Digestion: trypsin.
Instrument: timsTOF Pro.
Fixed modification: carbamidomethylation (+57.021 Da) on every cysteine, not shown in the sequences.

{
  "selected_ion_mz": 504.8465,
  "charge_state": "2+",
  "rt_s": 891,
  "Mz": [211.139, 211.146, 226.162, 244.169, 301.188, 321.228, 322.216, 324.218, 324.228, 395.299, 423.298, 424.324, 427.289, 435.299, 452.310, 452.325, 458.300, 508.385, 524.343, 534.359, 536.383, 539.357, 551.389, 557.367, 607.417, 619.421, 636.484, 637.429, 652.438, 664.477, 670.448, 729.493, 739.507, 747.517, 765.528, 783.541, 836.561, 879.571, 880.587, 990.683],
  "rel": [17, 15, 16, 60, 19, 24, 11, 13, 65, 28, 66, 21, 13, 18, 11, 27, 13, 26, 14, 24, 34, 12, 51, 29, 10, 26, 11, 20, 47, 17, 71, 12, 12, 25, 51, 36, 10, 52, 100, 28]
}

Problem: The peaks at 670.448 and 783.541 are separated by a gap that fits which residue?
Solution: The gap is 113.093, which matches leucine or isoleucine (L/I), residue mass 113.084.

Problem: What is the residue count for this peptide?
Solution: 9 residues.

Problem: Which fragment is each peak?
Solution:
m/z 211.146: int(PL)
m/z 244.169: y(2)
m/z 321.228: b(3)-H2O
m/z 322.216: b(3)-NH3
m/z 324.228: b(6)-NH3(2+)
m/z 423.298: int(PLIV)
m/z 427.289: int(IVLT)
m/z 435.299: b(4)-NH3
m/z 452.325: b(4)
m/z 458.300: y(4)
m/z 534.359: b(5)-NH3
m/z 536.383: int(PLIVL)
m/z 539.357: y(5)-H2O
m/z 551.389: b(5)
m/z 557.367: y(5)
m/z 636.484: a(6)
m/z 637.429: int(PLIVLT)
m/z 652.438: y(6)-H2O
m/z 664.477: b(6)
m/z 670.448: y(6)
m/z 747.517: b(7)-H2O
m/z 765.528: b(7)
m/z 783.541: y(7)
m/z 880.587: y(8)

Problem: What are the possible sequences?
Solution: KPLIVLTPK [confident]

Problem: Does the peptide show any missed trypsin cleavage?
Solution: Zero.